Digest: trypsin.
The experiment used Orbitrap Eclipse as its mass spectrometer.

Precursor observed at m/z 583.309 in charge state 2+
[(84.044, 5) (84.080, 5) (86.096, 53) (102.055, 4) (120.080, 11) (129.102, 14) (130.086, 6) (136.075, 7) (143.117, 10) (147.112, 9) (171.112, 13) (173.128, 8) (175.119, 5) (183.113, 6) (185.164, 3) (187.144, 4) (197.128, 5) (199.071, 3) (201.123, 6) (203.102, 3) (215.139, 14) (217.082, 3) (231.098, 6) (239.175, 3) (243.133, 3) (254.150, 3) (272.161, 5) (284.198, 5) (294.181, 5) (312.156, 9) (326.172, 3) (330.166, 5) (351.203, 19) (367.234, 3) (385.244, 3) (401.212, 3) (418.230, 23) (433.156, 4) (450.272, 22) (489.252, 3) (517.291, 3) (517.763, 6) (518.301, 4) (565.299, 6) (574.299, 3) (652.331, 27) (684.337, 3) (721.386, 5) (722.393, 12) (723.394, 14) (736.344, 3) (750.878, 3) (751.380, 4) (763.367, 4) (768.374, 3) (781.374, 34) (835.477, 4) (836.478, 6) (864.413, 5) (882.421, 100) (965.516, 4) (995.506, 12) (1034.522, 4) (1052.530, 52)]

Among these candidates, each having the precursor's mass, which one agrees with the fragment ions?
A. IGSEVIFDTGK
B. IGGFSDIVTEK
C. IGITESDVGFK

IGITESDVGFK, listed as C.

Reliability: 99%
Peak labels: {"y1 +K": 147.112, "y2 +F": 294.181, "y3 +G": 351.203, "y4 +V": 450.272, "y5 +D": 565.299, "y6 +S": 652.331, "y7 +E": 781.374, "y8 +T": 882.421, "y9 +I": 995.506, "y10 +G": 1052.530, "b2 +IG": 171.112, "b3 +I": 284.198, "b4 +T": 385.244, "y1-H2O": 129.102, "y1-NH3": 130.086, "y7-H2O": 763.367, "y8-H2O": 864.413, "y9-H2O 2+": 489.252, "y10-H2O": 1034.522, "y10-H2O 2+": 517.763, "b4-H2O": 367.234, "a2": 143.117, "precursor-H2O 2+": 574.299, "int. IT-CO": 187.144, "int. IT-H2O": 197.128, "int. ES-H2O": 199.071, "int. TE-CO": 203.102, "int. IT": 215.139, "int. ES": 217.082, "int. TE": 231.098, "int. GIT-H2O": 254.150, "int. GIT": 272.161, "int. TESD": 433.156, "imm E-H2O": 84.044, "imm K-NH3": 84.080, "imm L/I": 86.096, "imm E": 102.055, "imm F": 120.080}